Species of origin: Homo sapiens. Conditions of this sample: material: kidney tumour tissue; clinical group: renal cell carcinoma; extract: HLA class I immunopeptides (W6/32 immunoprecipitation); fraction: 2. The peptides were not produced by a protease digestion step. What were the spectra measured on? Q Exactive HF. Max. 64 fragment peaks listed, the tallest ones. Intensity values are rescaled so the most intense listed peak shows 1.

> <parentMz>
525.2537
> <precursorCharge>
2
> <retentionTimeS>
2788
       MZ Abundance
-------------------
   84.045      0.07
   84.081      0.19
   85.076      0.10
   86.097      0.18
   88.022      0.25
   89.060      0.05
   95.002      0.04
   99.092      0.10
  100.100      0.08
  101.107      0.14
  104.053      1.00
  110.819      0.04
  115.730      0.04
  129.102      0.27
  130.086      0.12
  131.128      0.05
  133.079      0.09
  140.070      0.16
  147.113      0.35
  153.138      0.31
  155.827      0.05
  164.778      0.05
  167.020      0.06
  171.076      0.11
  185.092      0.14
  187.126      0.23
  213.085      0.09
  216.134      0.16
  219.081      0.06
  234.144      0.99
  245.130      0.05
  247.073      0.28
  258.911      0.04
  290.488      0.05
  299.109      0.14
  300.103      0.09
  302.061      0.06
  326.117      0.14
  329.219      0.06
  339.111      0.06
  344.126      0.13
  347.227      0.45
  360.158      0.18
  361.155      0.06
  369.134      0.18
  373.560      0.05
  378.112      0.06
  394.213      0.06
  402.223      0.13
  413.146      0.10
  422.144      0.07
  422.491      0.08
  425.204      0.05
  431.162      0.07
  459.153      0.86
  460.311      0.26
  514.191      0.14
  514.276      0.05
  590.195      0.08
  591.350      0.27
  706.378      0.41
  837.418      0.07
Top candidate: [-17.0265]-QTMDMIISK (0.99)
Precursor mass error: -0.4 ppm
Share of listed intensity explained: 68%
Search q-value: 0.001
Assigned peaks:
| m/z | ion |
|---|---|
| 84.045 | a1 |
| 84.081 | immonium K-NH3 |
| 86.097 | immonium L/I |
| 101.107 | immonium K |
| 104.053 | immonium M |
| 129.102 | y1-H2O |
| 130.086 | y1-NH3 |
| 147.113 | y1 |
| 185.092 | a2 |
| 213.085 | b2 |
| 216.134 | y2-H2O |
| 219.081 | internal MD-CO |
| 234.144 | y2 |
| 245.130 | internal MI |
| 247.073 | internal MD |
| 326.117 | b3-H2O |
| 329.219 | y3-H2O |
| 344.126 | b3 |
| 347.227 | y3 |
| 360.158 | internal DMI |
| 378.112 | internal MDM |
| 459.153 | b4 |
| 460.311 | y4 |
| 590.195 | b5 |
| 591.350 | y5 |
| 706.378 | y6 |
| 837.418 | y7 |